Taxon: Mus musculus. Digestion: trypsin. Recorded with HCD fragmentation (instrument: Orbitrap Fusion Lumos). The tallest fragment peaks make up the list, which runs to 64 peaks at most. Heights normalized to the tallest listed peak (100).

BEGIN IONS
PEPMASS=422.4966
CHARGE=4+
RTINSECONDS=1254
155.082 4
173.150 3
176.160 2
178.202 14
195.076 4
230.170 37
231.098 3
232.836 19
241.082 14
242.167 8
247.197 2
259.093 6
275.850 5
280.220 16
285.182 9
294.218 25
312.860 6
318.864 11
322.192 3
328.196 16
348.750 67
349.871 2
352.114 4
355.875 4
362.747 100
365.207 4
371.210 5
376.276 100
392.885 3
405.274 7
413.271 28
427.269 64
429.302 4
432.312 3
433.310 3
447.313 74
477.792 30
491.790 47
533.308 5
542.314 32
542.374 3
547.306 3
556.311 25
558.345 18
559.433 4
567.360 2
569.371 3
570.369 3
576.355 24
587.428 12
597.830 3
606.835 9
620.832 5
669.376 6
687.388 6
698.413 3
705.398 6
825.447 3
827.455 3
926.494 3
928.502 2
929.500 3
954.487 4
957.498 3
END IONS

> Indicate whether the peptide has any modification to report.
Yes, list a TMT 6/10/11-plex tag on the N-terminus, a TMT 6/10/11-plex tag on K1 and a TMT 6/10/11-plex tag on K8.

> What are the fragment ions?
362.747 [b2^2+]; 376.276 [y1]; 447.313 [y2]; 427.269 [b3^2+]; 491.790 [b4^2+]; 230.170 [whole tag]; 294.218 [b1^2+]; 556.311 [b5^2+]; 576.355 [y3]; 558.345 [y3-H2O]; 328.196 [b4^3+]; 241.082 [internal EE-H2O]; 587.428 [b1]; 285.182 [b3^3+]; 242.167 [b2^3+]; 705.398 [y4]; 687.388 [y4-H2O]; 259.093 [internal EE]; 620.832 [b6^2+]; 371.210 [b5^3+]; 559.433 [a1]; 429.302 [y2-H2O]; 231.098 [internal EE-CO]; 547.306 [b5-H2O^2+]

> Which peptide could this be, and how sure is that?
(+229.16)-K(+229.16)HEEEEAK(+229.16)
How sure: very strong
Close rivals: none